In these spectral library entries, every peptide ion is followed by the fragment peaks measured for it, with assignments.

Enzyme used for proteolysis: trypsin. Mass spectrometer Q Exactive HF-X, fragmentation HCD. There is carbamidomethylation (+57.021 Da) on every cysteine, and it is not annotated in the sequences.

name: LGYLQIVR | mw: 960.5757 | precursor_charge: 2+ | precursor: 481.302
MZ=101.073|INT=2 <immonium Q>; MZ=110.073|INT=5; MZ=119.051|INT=2; MZ=120.083|INT=5; MZ=129.104|INT=3;
MZ=130.088|INT=2; MZ=136.078|INT=100 <immonium Y>; MZ=143.120|INT=7 <a2>; MZ=147.115|INT=3; MZ=158.095|INT=1 <y1-NH3>;
MZ=171.115|INT=13 <b2>; MZ=173.131|INT=2; MZ=175.121|INT=17 <y1>; MZ=183.115|INT=1; MZ=185.167|INT=1;
MZ=187.146|INT=3; MZ=193.100|INT=4 <GY-CO internal>; MZ=195.091|INT=4; MZ=200.142|INT=7; MZ=221.095|INT=3 <GY internal>;
MZ=223.110|INT=3; MZ=242.153|INT=4 <LQ internal>; MZ=249.163|INT=16 <YL-CO internal>; MZ=257.164|INT=2 <y2-NH3>; MZ=261.163|INT=1;
MZ=274.191|INT=9 <y2>; MZ=277.158|INT=5 <YL internal>; MZ=279.138|INT=4; MZ=289.163|INT=5; MZ=292.133|INT=4;
MZ=300.937|INT=2; MZ=314.714|INT=2 <y5++>; MZ=334.180|INT=19 <b3>; MZ=335.682|INT=1; MZ=355.240|INT=2 <LQI internal>;
MZ=363.191|INT=2; MZ=370.250|INT=1 <y3-NH3>; MZ=371.209|INT=1; MZ=375.209|INT=2; MZ=387.277|INT=19 <y3>;
MZ=396.247|INT=2 <y6++>; MZ=405.218|INT=2 <YLQ internal>; MZ=417.207|INT=2; MZ=419.270|INT=3; MZ=420.207|INT=6;
MZ=446.148|INT=3; MZ=462.241|INT=1 <GYLQ internal>; MZ=476.278|INT=1; MZ=497.327|INT=4 <y4-H2O>; MZ=498.312|INT=5 <y4-NH3>;
MZ=515.337|INT=54 <y4>; MZ=548.293|INT=2; MZ=557.268|INT=8; MZ=558.278|INT=2; MZ=575.327|INT=2 <b5>;
MZ=611.399|INT=1 <y5-NH3>; MZ=628.422|INT=48 <y5>; MZ=670.350|INT=3; MZ=736.434|INT=4; MZ=746.411|INT=2;
MZ=762.431|INT=2; MZ=791.488|INT=25 <y6>; MZ=831.481|INT=2 <y7-NH3>; MZ=848.510|INT=64 <y7>
//
Reliability: 0.99

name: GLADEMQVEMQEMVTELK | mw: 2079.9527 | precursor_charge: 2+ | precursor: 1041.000
MZ=104.055|INT=9 <immonium M>; MZ=132.078|INT=12; MZ=143.120|INT=29 <a2>; MZ=147.115|INT=25 <y1>; MZ=171.116|INT=45 <b2>;
MZ=187.073|INT=15 <AD internal>; MZ=204.138|INT=11; MZ=209.954|INT=10; MZ=232.079|INT=9; MZ=235.147|INT=12;
MZ=242.153|INT=20 <b3>; MZ=243.113|INT=15; MZ=245.782|INT=8; MZ=260.110|INT=16 <MQ internal>; MZ=260.201|INT=27 <y2>;
MZ=300.927|INT=78; MZ=316.117|INT=21 <ADE internal>; MZ=344.019|INT=8; MZ=357.183|INT=25 <b4>; MZ=371.235|INT=13 <y3-H2O>;
MZ=376.116|INT=10; MZ=389.154|INT=19 <EMQ internal>; MZ=399.156|INT=22; MZ=400.260|INT=32; MZ=407.162|INT=12;
MZ=413.187|INT=9; MZ=419.865|INT=10; MZ=419.944|INT=16; MZ=458.232|INT=17 <a5>; MZ=468.215|INT=19 <b5-H2O>;
MZ=486.228|INT=18 <b5>; MZ=488.226|INT=15 <EMQV internal>; MZ=490.296|INT=61 <y4>; MZ=504.181|INT=12 <DEMQ internal>; MZ=575.219|INT=11;
MZ=589.361|INT=20 <y5>; MZ=599.255|INT=13 <b6-H2O>; MZ=617.270|INT=24 <b6>; MZ=618.265|INT=9; MZ=720.403|INT=25 <y6>;
MZ=733.380|INT=15; MZ=745.329|INT=20 <b7>; MZ=746.312|INT=13; MZ=844.402|INT=16 <b8>; MZ=849.451|INT=27 <y7>;
MZ=879.789|INT=11; MZ=882.444|INT=11; MZ=882.940|INT=13; MZ=909.485|INT=20; MZ=909.985|INT=33;
MZ=934.521|INT=12; MZ=954.991|INT=9; MZ=977.505|INT=33 <y8>; MZ=1108.561|INT=49 <y9>; MZ=1109.545|INT=24;
MZ=1133.553|INT=9; MZ=1174.667|INT=22; MZ=1237.596|INT=100 <y10>; MZ=1239.570|INT=19; MZ=1336.660|INT=60 <y11>;
MZ=1447.683|INT=14 <y12-NH3>; MZ=1464.715|INT=35 <y12>; MZ=1595.756|INT=24 <y13>; MZ=1840.907|INT=10
//
Reliability: 0.99

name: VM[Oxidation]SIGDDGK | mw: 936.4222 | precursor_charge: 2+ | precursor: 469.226
MZ=102.057|INT=23; MZ=110.073|INT=14; MZ=113.073|INT=9; MZ=124.041|INT=53; MZ=129.104|INT=60 <y1-H2O>;
MZ=130.089|INT=15 <y1-NH3>; MZ=136.065|INT=9; MZ=136.077|INT=100; MZ=141.068|INT=12; MZ=143.120|INT=9;
MZ=147.115|INT=22 <y1>; MZ=152.059|INT=20; MZ=155.120|INT=12; MZ=157.136|INT=17; MZ=166.089|INT=82;
MZ=175.122|INT=21; MZ=183.116|INT=25 <b2-CH4SO>; MZ=184.075|INT=9; MZ=186.126|INT=22 <y2-H2O>; MZ=187.148|INT=12;
MZ=188.041|INT=22; MZ=201.126|INT=18; MZ=204.137|INT=45 <y2>; MZ=205.067|INT=29; MZ=217.141|INT=24;
MZ=230.085|INT=16; MZ=235.081|INT=9; MZ=246.184|INT=9; MZ=247.115|INT=39 <b2>; MZ=262.155|INT=17;
MZ=265.122|INT=17; MZ=289.167|INT=9; MZ=300.931|INT=40; MZ=305.186|INT=34; MZ=319.111|INT=13;
MZ=319.166|INT=24 <y3>; MZ=359.122|INT=11; MZ=390.213|INT=27; MZ=418.861|INT=17; MZ=419.691|INT=10 <y8++>;
MZ=420.215|INT=26; MZ=426.218|INT=9; MZ=428.221|INT=8; MZ=436.732|INT=12; MZ=437.230|INT=22;
MZ=438.735|INT=9; MZ=461.289|INT=11; MZ=463.572|INT=15; MZ=486.250|INT=10 <b5-H2O>; MZ=491.216|INT=29 <y5>;
MZ=519.288|INT=41; MZ=530.271|INT=13; MZ=590.332|INT=14; MZ=604.300|INT=14 <y6>; MZ=605.413|INT=10;
MZ=612.793|INT=14; MZ=618.354|INT=13; MZ=642.344|INT=21; MZ=647.356|INT=8; MZ=691.335|INT=88 <y7>;
MZ=708.352|INT=9; MZ=732.399|INT=34; MZ=774.370|INT=8 <y8-CH4SO>; MZ=838.367|INT=15 <y8>
//
Reliability: 0.99

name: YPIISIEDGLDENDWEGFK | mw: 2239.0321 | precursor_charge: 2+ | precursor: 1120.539
MZ=120.083|INT=5 <immonium F>; MZ=129.104|INT=6 <y1-H2O>; MZ=130.088|INT=4 <y1-NH3>; MZ=136.078|INT=17 <immonium Y>; MZ=147.115|INT=13 <y1>;
MZ=159.094|INT=8 <immonium W>; MZ=173.131|INT=3 <IS-CO internal>; MZ=183.152|INT=24 <PI-CO internal>; MZ=199.183|INT=5; MZ=201.126|INT=6 <IS internal>;
MZ=211.147|INT=42 <PI internal>; MZ=233.132|INT=37 <a2>; MZ=261.127|INT=85 <b2>; MZ=294.185|INT=7 <y2>; MZ=296.201|INT=6 <IIS-H2O internal>;
MZ=296.237|INT=4; MZ=314.211|INT=3 <IIS internal>; MZ=324.232|INT=45 <PII internal>; MZ=351.207|INT=33 <y3>; MZ=356.201|INT=6 <b3-H2O>;
MZ=374.212|INT=100 <b3>; MZ=393.255|INT=17; MZ=411.266|INT=13 <PIIS internal>; MZ=443.235|INT=11; MZ=459.303|INT=39 <a4>;
MZ=461.246|INT=5; MZ=462.241|INT=5 <y4-H2O>; MZ=480.251|INT=19 <y4>; MZ=487.298|INT=52 <b4>; MZ=506.341|INT=10;
MZ=524.349|INT=3 <PIISI internal>; MZ=546.337|INT=5 <a5>; MZ=556.321|INT=23 <b5-H2O>; MZ=574.331|INT=22 <b5>; MZ=641.413|INT=5;
MZ=653.396|INT=5 <PIISIE internal>; MZ=659.422|INT=9 <a6>; MZ=666.333|INT=34 <y5>; MZ=669.406|INT=15 <b6-H2O>; MZ=687.417|INT=8 <b6>;
MZ=768.424|INT=3; MZ=781.362|INT=9 <y6>; MZ=816.462|INT=9 <b7>; MZ=895.406|INT=12 <y7>; MZ=931.491|INT=15 <b8>;
MZ=1024.450|INT=20 <y8>; MZ=1039.007|INT=6 <y18++>; MZ=1111.536|INT=5 <prec-H2O++>; MZ=1112.030|INT=8 <prec-NH3++>; MZ=1139.479|INT=24 <y9>;
MZ=1216.628|INT=4 <b11>; MZ=1252.567|INT=6 <y10>; MZ=1309.587|INT=40 <y11>; MZ=1424.613|INT=27 <y12>; MZ=1535.662|INT=9 <y13-H2O>;
MZ=1553.660|INT=39 <y13>; MZ=1574.737|INT=5 <b14>; MZ=1666.747|INT=17 <y14>; MZ=1736.757|INT=4 <y15-NH3>; MZ=1753.784|INT=41 <y15>;
MZ=1755.750|INT=8; MZ=1866.871|INT=16 <y16>; MZ=1867.848|INT=13; MZ=1979.958|INT=3 <y17>
//
Reliability: 0.99

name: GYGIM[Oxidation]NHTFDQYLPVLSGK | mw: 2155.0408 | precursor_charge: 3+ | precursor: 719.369
MZ=101.073|INT=5 <immonium Q>; MZ=101.163|INT=4; MZ=104.055|INT=16 <immonium M>; MZ=120.083|INT=22 <immonium F>; MZ=129.104|INT=10 <y1-H2O>;
MZ=133.088|INT=5; MZ=136.078|INT=45 <immonium Y>; MZ=143.120|INT=6; MZ=147.115|INT=5 <y1>; MZ=153.104|INT=9;
MZ=157.136|INT=52; MZ=169.135|INT=5; MZ=175.122|INT=6; MZ=185.095|INT=4; MZ=185.131|INT=29;
MZ=193.100|INT=52 <a2>; MZ=197.131|INT=7; MZ=201.108|INT=22; MZ=204.137|INT=6 <y2>; MZ=213.090|INT=9;
MZ=221.096|INT=11 <b2>; MZ=229.102|INT=14; MZ=229.124|INT=4; MZ=244.096|INT=4; MZ=249.128|INT=9;
MZ=277.123|INT=10; MZ=278.117|INT=11 <b3>; MZ=291.171|INT=16 <y3>; MZ=300.160|INT=19; MZ=300.693|INT=8 <y6++>;
MZ=300.936|INT=5; MZ=318.186|INT=6; MZ=344.132|INT=6; MZ=354.171|INT=5; MZ=359.177|INT=4;
MZ=397.208|INT=8; MZ=404.256|INT=15 <y4>; MZ=423.240|INT=5; MZ=452.258|INT=4; MZ=455.749|INT=30;
MZ=521.272|INT=6; MZ=569.797|INT=13; MZ=586.307|INT=8; MZ=600.380|INT=63 <y6>; MZ=627.312|INT=7;
MZ=640.783|INT=4 <b11++>; MZ=713.466|INT=11 <y7>; MZ=773.443|INT=5; MZ=774.452|INT=6; MZ=806.437|INT=6;
MZ=813.431|INT=5; MZ=876.530|INT=8 <y8>; MZ=883.445|INT=4 <y15++>; MZ=910.490|INT=100; MZ=936.496|INT=5 <y17-CH4SO++>;
MZ=943.551|INT=4; MZ=944.548|INT=7; MZ=968.494|INT=8 <y17++>; MZ=1020.577|INT=7; MZ=1041.531|INT=8;
MZ=1119.641|INT=4; MZ=1138.587|INT=45; MZ=1162.610|INT=9; MZ=1253.616|INT=15
//
Reliability: 0.90

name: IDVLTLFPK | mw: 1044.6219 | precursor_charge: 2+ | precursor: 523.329
MZ=102.093|INT=4; MZ=120.083|INT=39 <immonium F>; MZ=129.104|INT=7 <y1-H2O>; MZ=147.115|INT=9 <y1>; MZ=157.136|INT=6;
MZ=175.121|INT=13; MZ=183.115|INT=17; MZ=185.167|INT=9 <VL-CO internal>; MZ=187.110|INT=4 <DV-CO internal>; MZ=187.147|INT=3 <LT-CO internal>;
MZ=201.126|INT=43 <a2>; MZ=213.163|INT=6 <VL internal>; MZ=215.106|INT=4 <DV internal>; MZ=215.144|INT=8 <LT internal>; MZ=217.137|INT=100;
MZ=226.158|INT=12 <y2-H2O>; MZ=229.121|INT=76 <b2>; MZ=233.168|INT=25 <LF-CO internal>; MZ=244.169|INT=86 <y2>; MZ=245.132|INT=86;
MZ=246.160|INT=4; MZ=261.163|INT=10 <LF internal>; MZ=282.185|INT=5; MZ=296.201|INT=4 <VLT-H2O internal>; MZ=300.195|INT=3 <a3>;
MZ=300.926|INT=8; MZ=310.217|INT=10; MZ=314.212|INT=5 <VLT internal>; MZ=328.191|INT=27 <b3>; MZ=330.171|INT=3;
MZ=358.217|INT=10; MZ=359.249|INT=5; MZ=362.213|INT=6 <TLF internal>; MZ=391.240|INT=33 <y3>; MZ=393.230|INT=5;
MZ=395.271|INT=4; MZ=400.263|INT=3 <y7-H2O++>; MZ=409.287|INT=5; MZ=411.228|INT=10; MZ=427.299|INT=3 <VLTL internal>;
MZ=429.240|INT=5 <DVLT internal>; MZ=443.263|INT=5; MZ=447.302|INT=4; MZ=461.281|INT=4; MZ=472.330|INT=24;
MZ=504.325|INT=10 <y4>; MZ=506.317|INT=7; MZ=514.314|INT=4; MZ=542.326|INT=6 <b5>; MZ=556.356|INT=4;
MZ=574.369|INT=4; MZ=587.359|INT=16 <y5-H2O>; MZ=605.374|INT=48 <y5>; MZ=669.383|INT=4; MZ=670.384|INT=8;
MZ=688.408|INT=73; MZ=718.459|INT=45 <y6>; MZ=783.420|INT=9; MZ=784.429|INT=28; MZ=801.493|INT=89;
MZ=817.529|INT=44 <y7>; MZ=931.494|INT=9; MZ=932.556|INT=51 <y8>; MZ=948.563|INT=48
//
Reliability: 0.90